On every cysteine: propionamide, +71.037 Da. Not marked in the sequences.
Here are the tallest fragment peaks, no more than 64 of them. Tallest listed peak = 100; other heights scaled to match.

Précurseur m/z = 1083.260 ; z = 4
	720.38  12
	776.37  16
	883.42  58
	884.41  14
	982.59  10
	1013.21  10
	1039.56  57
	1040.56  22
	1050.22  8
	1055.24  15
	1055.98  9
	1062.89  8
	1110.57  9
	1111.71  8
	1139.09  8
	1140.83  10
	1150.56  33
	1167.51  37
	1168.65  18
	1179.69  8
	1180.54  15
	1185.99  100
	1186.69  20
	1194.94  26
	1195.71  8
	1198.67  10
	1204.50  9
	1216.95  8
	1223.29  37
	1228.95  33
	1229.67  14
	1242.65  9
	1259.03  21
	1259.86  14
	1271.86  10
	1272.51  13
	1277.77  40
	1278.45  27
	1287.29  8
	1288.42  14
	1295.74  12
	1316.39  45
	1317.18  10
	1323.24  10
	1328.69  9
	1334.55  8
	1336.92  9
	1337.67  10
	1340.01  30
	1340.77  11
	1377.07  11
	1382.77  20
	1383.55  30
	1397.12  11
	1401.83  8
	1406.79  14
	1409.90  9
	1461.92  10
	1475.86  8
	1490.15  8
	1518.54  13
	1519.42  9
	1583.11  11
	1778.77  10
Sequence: IAEADFEPTFNAEYTIHDKNEVSSNVLQGAGVYNSQDTR, 90%
Molecular formula: C187H281N51O68 | Theoretical neutral mass: 4329.0098 Da | Share of listed intensity explained: 49% | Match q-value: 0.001 | Neutral mass: 4329.011 Da | Order not shown by the fragments: I1-A2, E3-D5, P8-T15, I16-V26, N34-R39
Peak identities: 720.38 -> y6; 776.37 -> b7; 883.42 -> y7; 884.41 -> y7 isotope; 982.59 -> y8; 1039.56 -> y9; 1040.56 -> y9 isotope; 1110.57 -> y10; 1111.71 -> y10 isotope; 1167.51 -> y11; 1168.65 -> y11 isotope; 1185.99 -> y32+++; 1204.50 -> b33+++; 1228.95 -> y33+++; 1277.77 -> y34+++; 1295.74 -> y12; 1316.39 -> y24++; 1382.77 -> y37+++; 1461.92 -> b26++; 1518.54 -> b27++; 1778.77 -> y17-NH3

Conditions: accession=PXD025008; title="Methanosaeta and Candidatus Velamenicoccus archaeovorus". Enzyme used for proteolysis: trypsin. Instrument used: LTQ Orbitrap Velos. Fragmentation used: CID. The fragment scans are low resolution (about ±0.5 m/z).